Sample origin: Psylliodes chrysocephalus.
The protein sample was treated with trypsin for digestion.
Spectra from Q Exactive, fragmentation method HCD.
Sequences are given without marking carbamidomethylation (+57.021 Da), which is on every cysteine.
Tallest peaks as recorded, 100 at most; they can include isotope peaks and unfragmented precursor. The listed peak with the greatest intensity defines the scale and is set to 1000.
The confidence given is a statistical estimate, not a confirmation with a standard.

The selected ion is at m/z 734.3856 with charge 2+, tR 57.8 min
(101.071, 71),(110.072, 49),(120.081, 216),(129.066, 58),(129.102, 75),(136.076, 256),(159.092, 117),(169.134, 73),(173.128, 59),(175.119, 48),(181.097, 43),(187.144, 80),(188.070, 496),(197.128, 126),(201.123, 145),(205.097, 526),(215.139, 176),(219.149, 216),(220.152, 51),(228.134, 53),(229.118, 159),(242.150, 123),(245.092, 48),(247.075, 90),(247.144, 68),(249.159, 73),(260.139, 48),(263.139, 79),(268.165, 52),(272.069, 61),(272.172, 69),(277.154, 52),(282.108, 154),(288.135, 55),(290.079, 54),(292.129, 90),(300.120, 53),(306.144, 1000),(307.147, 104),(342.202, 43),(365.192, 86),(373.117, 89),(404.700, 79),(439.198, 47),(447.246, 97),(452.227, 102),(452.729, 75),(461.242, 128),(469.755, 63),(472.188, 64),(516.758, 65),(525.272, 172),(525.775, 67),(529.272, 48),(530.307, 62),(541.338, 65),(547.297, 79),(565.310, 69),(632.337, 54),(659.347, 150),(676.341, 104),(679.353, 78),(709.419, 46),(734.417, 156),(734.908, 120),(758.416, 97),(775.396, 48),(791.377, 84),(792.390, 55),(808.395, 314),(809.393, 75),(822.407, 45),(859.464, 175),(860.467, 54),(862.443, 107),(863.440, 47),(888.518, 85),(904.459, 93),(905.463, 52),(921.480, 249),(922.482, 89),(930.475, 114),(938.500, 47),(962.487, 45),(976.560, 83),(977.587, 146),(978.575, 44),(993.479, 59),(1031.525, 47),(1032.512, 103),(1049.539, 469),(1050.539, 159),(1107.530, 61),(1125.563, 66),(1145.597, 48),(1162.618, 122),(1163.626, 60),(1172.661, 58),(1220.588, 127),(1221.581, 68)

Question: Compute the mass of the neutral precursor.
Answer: Subtract 1.00728 from the m/z and multiply the result by 2: 1466.757 Da.

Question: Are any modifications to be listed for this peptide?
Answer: No, none.

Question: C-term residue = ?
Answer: Tryptophan [W].

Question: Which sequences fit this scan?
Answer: LNHSLNELQITW
How sure: 99%

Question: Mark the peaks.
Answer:
- 101.071: immonium Q
- 110.072: immonium H
- 159.092: immonium W
- 173.128: SL-CO internal
- 187.144: IT-CO internal
- 197.128: IT-H2O internal
- 201.123: SL internal
- 205.097: y1
- 215.139: IT internal
- 228.134: b2
- 242.150: LQ internal
- 288.135: y2-H2O
- 306.144: y2
- 307.147: y2 iso1
- 365.192: b3
- 404.700: b7 2+
- 452.227: b4
- 461.242: b8 2+
- 516.758: b9-NH3 2+
- 525.272: b9 2+
- 525.775: b9 2+ iso1
- 529.272: y4-H2O
- 565.310: b5
- 632.337: b11 2+
- 679.353: b6
- 808.395: b7
- 809.393: b7 iso1
- 904.459: b8-NH3
- 905.463: b8-NH3 iso1
- 921.480: b8
- 922.482: b8 iso1
- 1031.525: b9-H2O
- 1032.512: b9-NH3
- 1049.539: b9
- 1050.539: b9 iso1
- 1145.597: b10-NH3
- 1162.618: b10
- 1163.626: b10 iso1